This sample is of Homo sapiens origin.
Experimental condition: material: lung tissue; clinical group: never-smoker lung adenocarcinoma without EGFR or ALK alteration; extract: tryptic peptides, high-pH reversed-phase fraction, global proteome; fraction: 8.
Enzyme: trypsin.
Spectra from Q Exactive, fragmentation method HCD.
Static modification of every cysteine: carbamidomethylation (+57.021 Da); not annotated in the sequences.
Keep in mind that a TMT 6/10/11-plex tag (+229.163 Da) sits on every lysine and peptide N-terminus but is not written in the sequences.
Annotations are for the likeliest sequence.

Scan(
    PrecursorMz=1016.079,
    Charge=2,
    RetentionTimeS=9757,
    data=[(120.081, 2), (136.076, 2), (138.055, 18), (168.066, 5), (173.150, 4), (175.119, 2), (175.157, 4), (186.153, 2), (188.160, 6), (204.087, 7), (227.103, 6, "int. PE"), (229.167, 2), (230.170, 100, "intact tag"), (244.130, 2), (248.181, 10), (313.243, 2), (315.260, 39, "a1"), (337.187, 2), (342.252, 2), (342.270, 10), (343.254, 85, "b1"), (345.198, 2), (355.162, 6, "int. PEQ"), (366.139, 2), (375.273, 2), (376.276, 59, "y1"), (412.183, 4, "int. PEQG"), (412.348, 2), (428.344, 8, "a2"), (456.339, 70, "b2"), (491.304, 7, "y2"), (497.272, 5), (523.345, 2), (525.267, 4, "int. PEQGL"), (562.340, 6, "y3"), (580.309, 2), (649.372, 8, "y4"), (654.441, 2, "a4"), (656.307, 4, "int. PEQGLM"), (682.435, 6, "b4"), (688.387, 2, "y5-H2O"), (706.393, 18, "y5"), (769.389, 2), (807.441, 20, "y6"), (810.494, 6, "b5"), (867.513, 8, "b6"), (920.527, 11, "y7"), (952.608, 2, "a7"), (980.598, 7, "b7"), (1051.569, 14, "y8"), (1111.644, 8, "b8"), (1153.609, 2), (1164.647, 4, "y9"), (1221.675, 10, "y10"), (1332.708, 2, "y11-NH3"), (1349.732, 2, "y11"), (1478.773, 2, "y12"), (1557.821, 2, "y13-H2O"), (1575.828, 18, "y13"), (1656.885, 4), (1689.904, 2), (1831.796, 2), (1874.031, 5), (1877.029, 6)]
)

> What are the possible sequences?
ILPEQGLMLTGSADK (prob. 99%)

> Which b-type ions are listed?
b1, b2, b4, b5, b6, b7 and b8.

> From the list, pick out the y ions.
y1, y2, y3, y4, y5, y6, y7, y8, y9, y10, y11, y12 and y13.

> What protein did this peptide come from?
Phospholipase A-2-activating protein (PLAA, Q9Y263), residues 159 to 173.

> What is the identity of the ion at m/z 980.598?
Peak at m/z 980.598, assigned b7: the first 7 residues (ILPEQGL), charge 1+.